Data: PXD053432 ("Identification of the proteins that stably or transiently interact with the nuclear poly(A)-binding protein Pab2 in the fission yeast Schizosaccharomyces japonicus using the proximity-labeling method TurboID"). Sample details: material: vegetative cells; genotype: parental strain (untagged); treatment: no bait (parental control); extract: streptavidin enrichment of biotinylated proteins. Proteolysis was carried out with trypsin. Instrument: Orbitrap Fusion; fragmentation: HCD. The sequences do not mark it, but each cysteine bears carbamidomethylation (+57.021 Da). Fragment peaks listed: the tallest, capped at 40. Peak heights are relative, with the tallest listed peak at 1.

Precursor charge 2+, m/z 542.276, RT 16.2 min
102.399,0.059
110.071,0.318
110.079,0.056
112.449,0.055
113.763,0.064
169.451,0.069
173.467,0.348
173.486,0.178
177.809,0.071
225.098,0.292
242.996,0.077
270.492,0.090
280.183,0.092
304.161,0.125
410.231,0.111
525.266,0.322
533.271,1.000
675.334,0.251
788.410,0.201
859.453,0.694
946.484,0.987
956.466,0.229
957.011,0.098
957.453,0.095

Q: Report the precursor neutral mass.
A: From (m/z − 1.00728) × 2 we get 1082.537 Da.

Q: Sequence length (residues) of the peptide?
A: Its length is 9 residues.

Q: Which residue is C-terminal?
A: R, arginine.

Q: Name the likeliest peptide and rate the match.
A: HSAIIEEER - secure, 99%

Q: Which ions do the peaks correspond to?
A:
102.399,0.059 ?
110.071,0.318 Imm-H
110.079,0.056 ?
112.449,0.055 ?
113.763,0.064 ?
169.451,0.069 ?
173.467,0.348 ?
173.486,0.178 ?
177.809,0.071 ?
225.098,0.292 b2
242.996,0.077 ?
270.492,0.090 ?
280.183,0.092 ?
304.161,0.125 y2
410.231,0.111 ?
525.266,0.322 ?
533.271,1.000 parent-H2O²⁺
675.334,0.251 y5
788.410,0.201 y6
859.453,0.694 y7
946.484,0.987 y8
956.466,0.229 ?
957.011,0.098 ?
957.453,0.095 ?

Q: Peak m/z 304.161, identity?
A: m/z 304.161 is y2: the last 2 residues (ER), charge 1+.

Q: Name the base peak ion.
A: m/z 533.271 is due to parent-H2O²⁺, that is, the whole peptide after loss of water.